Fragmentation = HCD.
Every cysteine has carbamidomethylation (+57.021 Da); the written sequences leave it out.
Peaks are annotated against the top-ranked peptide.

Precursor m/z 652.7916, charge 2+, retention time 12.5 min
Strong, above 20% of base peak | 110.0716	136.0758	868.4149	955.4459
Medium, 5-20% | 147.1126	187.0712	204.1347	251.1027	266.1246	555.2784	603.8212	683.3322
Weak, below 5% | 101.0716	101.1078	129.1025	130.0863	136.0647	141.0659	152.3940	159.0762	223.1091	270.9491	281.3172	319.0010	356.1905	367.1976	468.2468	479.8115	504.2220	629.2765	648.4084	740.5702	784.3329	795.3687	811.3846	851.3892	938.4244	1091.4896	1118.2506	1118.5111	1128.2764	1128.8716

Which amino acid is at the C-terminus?
Lysine, symbol K.

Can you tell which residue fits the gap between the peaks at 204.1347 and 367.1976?
The interval measures 163.0629 and matches tyrosine (Y), residue mass 163.0633.

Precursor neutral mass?
Result 1303.569 Da; calc: (m/z − 1.00728) × 2.

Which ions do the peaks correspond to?
- y1 +K, 147.1126
- y2 +G, 204.1347
- y3 +Y, 367.1976
- y4 +T, 468.2468
- y5 +S, 555.2784
- y6 +Q, 683.3322
- y8 +GQ, 868.4149
- y9 +S, 955.4459
- y10 +Y, 1118.5111
- b2 +AD, 187.0712
- y1-H2O, 129.1025
- y1-NH3, 130.0863
- y8-NH3, 851.3892
- y9-NH3, 938.4244
- a2, 159.0762
- internal YS-CO, 223.1091
- internal YS, 251.1027
- Imm-Q, 101.0716
- Imm-K, 101.1078
- Imm-Y, 136.0758

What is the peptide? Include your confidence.
  ADYSGQQSTYGK | 0.99

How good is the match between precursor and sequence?
We calculate m/z 652.7913, so the error is +0.5 ppm.

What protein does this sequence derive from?
Heterogeneous nuclear ribonucleoprotein D-like (HNRNPDL, O14979), residues 394 to 405.

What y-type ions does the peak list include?
y1, y2, y3, y4, y5, y6, y8, y9 and y10.